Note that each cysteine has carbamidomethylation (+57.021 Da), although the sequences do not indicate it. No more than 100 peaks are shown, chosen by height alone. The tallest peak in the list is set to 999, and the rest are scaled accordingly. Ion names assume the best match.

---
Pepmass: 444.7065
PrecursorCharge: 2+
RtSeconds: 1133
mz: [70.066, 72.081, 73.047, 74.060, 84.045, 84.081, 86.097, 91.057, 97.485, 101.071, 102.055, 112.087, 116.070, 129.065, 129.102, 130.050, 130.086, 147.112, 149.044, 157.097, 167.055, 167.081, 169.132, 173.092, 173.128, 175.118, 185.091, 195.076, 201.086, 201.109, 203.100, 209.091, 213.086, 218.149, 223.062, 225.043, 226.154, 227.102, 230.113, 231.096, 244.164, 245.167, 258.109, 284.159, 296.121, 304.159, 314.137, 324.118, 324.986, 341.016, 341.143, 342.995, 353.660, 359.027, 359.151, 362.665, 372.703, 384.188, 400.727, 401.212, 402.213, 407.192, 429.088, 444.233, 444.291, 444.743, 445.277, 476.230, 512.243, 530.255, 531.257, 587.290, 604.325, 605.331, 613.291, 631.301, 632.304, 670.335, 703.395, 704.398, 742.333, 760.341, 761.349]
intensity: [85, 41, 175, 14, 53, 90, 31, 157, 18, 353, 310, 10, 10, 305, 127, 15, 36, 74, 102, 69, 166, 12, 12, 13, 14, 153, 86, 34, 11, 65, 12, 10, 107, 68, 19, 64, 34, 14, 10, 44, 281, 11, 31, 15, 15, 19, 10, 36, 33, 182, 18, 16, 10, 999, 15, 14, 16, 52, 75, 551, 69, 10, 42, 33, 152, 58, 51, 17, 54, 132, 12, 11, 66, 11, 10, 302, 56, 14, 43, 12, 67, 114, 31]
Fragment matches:
70.066,immonium P
74.060,immonium T
84.045,immonium E-H2O
101.071,a2
102.055,immonium E
112.087,immonium R-NH3
129.065,b2
175.118,y1
230.113,a3
258.109,b3
304.159,y2
341.143,b4-H2O
359.151,b4
384.188,y3-NH3
401.212,y3
402.213,y3 M+1
407.192,y7-H2O++
512.243,y4-H2O
530.255,y4
531.257,y4 M+1
613.291,y5-H2O
631.301,y5
632.304,y5 M+1
742.333,y6-H2O
760.341,y6
761.349,y6 M+1
Ranked matches:
1. GAETEPER: 99%
Modifications: none; Chemical formula: C35H57N11O16; Calculated mass: 887.3985 Da; Share of listed intensity explained: 42%; Bond coverage: 6 of 7; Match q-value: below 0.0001; Source protein: CRACD like (CRACDL, A0A1D5Q703); Order taken from the database: G1-A2
Probably co-isolated: SPVKEEAK (2+), giving y1 147.112, b2 185.091, y2 218.149, b3 284.159, y4 476.230, y5 604.325, b6 670.335, y6 703.395

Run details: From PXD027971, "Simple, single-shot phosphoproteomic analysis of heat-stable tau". The study covers Macaca mulatta and Rattus norvegicus. Sample conditions: material: dorsolateral prefrontal cortex; time: 7 years of age; age group: young; extract: heat-stable fraction, total lysate (unenriched). enzyme=trypsin. Spectrometer: Q Exactive.